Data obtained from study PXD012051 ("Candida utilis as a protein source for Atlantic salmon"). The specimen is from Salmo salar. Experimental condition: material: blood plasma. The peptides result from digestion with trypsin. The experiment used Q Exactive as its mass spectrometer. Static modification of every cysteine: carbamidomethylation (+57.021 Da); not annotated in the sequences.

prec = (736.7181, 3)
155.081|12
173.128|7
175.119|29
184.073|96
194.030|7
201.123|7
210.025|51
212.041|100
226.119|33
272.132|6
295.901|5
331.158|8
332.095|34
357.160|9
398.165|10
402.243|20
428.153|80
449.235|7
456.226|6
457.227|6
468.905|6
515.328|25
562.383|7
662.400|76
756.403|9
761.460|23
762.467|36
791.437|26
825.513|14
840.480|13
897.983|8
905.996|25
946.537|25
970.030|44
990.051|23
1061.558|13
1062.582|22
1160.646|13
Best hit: unassigned
Precursor neutral mass: 2207.132 Da